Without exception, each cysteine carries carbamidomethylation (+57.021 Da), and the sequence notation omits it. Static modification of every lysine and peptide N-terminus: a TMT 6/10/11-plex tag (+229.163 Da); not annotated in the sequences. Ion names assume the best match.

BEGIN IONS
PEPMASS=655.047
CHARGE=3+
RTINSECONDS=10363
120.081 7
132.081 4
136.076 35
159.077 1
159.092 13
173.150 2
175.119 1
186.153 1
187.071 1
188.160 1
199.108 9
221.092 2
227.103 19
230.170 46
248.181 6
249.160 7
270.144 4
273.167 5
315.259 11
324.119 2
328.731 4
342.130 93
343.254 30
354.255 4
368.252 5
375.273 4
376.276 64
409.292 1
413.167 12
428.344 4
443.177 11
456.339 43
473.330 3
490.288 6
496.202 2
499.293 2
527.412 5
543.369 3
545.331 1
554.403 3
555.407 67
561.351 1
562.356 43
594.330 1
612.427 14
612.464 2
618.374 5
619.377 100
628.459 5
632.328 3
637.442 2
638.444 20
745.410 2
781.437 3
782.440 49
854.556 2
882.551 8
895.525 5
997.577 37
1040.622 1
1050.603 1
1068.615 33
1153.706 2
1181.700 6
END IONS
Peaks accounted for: 376.276 [y_1 +K]; 562.356 [y_2 +W]; 619.377 [y_3 +G]; 782.440 [y_4 +Y]; 895.525 [y_5 +L]; 343.254 [b_1 +I]; 456.339 [b_2 +I]; 555.407 [b_3 +V]; 882.551 [b_6 +TPE]; 997.577 [b_7 +D]; 1068.615 [b_8 +A]; 1181.700 [b_9 +L]; 545.331 [y_2-NH3]; 273.167 [y_2-NH3(2+)]; 638.444 [b_4-H2O]; 1050.603 [b_8-H2O]; 315.259 [a_1]; 428.344 [a_2]; 527.412 [a_3]; 854.556 [a_6]; 1040.622 [a_8]; 1153.706 [a_9]; 159.077 [int(DA-CO)]; 187.071 [int(DA)]; 199.108 [int(TP)]; 221.092 [int(YG)]; 227.103 [int(PE)]; 324.119 [int(PED-H2O)]; 342.130 [int(PED)]; 413.167 [int(PEDA)]; 443.177 [int(TPED)]; 136.076 [Imm-Y]; 159.092 [Imm-W]; 230.170 [whole tag]
ID: IIVTPEDALYGWK 99%
Molecular formula: C88[13C]8H149N17[15N]2O24; Theoretical neutral mass: 1962.1232 Da; Backbone bonds with an ion: 10 of 12; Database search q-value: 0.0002; Protein: Pantetheine hydrolase VNN2 (VNN2, O95498); Neutral mass: 1962.119 Da; Order not shown by the fragments: T4-E6

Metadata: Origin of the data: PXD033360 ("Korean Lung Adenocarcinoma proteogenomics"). Origin (species): Homo sapiens. Conditions of this sample: material: lung tissue; clinical group: never-smoker lung adenocarcinoma without EGFR or ALK alteration; extract: tryptic peptides, high-pH reversed-phase fraction, global proteome; fraction: 16. Protease used: trypsin. Fragmentation by HCD; spectra measured on Q Exactive.